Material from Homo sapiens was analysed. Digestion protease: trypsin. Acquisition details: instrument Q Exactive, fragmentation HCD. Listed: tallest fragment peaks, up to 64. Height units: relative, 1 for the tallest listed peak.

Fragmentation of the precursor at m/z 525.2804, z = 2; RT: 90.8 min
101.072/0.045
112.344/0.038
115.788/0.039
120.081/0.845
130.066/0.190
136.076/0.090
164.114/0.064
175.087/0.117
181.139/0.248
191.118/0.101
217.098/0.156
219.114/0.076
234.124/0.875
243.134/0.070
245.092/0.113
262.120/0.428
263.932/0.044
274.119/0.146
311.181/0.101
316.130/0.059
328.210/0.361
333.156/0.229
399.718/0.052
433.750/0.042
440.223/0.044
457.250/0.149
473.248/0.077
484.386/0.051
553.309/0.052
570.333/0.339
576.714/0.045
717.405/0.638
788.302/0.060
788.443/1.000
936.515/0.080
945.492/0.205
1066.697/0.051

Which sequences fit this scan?
1) NFAFLEFR(+6.02) (prob. 0.99)

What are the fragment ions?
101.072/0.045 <n/a>
112.344/0.038 <n/a>
115.788/0.039 <n/a>
120.081/0.845 <imm F>
130.066/0.190 <n/a>
136.076/0.090 <n/a>
164.114/0.064 <y1-NH3>
175.087/0.117 <n/a>
181.139/0.248 <y1>
191.118/0.101 <int. FA-CO>
217.098/0.156 <n/a>
219.114/0.076 <int. FA>
234.124/0.875 <a2>
243.134/0.070 <int. LE>
245.092/0.113 <b2-NH3>
262.120/0.428 <b2>
263.932/0.044 <n/a>
274.119/0.146 <n/a>
311.181/0.101 <y2-NH3>
316.130/0.059 <b3-NH3>
328.210/0.361 <y2>
333.156/0.229 <b3>
399.718/0.052 <n/a>
433.750/0.042 <n/a>
440.223/0.044 <y3-NH3>
457.250/0.149 <y3>
473.248/0.077 <n/a>
484.386/0.051 <n/a>
553.309/0.052 <y4-NH3>
570.333/0.339 <y4>
576.714/0.045 <n/a>
717.405/0.638 <y5>
788.302/0.060 <n/a>
788.443/1.000 <y6>
936.515/0.080 <n/a>
945.492/0.205 <n/a>
1066.697/0.051 <n/a>